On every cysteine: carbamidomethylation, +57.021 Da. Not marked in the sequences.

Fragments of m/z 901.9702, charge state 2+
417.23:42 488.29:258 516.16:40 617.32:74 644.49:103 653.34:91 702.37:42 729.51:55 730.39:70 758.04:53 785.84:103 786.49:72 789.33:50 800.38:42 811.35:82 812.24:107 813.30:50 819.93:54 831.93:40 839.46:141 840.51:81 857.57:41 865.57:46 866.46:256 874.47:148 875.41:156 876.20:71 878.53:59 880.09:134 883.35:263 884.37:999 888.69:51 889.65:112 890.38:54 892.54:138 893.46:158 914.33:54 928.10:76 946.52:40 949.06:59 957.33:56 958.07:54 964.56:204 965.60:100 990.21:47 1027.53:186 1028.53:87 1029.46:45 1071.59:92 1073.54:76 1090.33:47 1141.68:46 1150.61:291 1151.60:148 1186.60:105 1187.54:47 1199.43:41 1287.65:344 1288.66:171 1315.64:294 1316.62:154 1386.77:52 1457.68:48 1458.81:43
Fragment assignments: b4 417.23; y4 488.29; b5 516.16; y5 617.32; y10++ 644.49; b6 653.34; y12++ 729.51; y6 730.39; y13++ 785.84; b7 839.46; b7 isotope 840.51; y7-H2O 875.41; b8-H2O 892.54; y7 893.46; y8-H2O 946.52; y8 964.56; y8 isotope 965.60; b9 1073.54; y9 1150.61; y9 isotope 1151.60; b10 1186.60; b10 isotope 1187.54; y10 1287.65; y10 isotope 1288.66; b11 1315.64; b11 isotope 1316.62; y11 1386.77; y12 1457.68; y12 isotope 1458.81
Possible identities:
- TMIAVHWAYLEPMLK | 99%
PTMs: none
Elemental formula: C85H131N19O20S2
Mass error: -0.0 ppm
Bond coverage: 10 of 14
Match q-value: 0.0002
Source protein: Fe-assimilating protein 1 (h43, Q9LD42)
Species: Chlamydomonas reinhardtii
Stretches of unproven order: T1-M2, P12-K15

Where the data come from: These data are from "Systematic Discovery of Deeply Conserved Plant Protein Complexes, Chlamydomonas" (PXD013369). Sample species: Chlamydomonas reinhardtii. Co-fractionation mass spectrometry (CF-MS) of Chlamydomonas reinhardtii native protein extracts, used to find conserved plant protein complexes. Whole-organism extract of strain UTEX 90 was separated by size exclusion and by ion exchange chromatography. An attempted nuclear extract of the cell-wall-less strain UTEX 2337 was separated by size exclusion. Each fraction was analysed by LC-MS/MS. Experimental condition: run type: fraction series; strain: UTEX 2337 (cell wall-less); material: whole cells; extract: nuclear extract (CelLytic PN kit); method: size exclusion fractionation (BioSep-SEC-s4000), Orbitrap Fusion; fraction: 14. The protease used was trypsin. The fragment scans are low resolution (about ±0.5 m/z).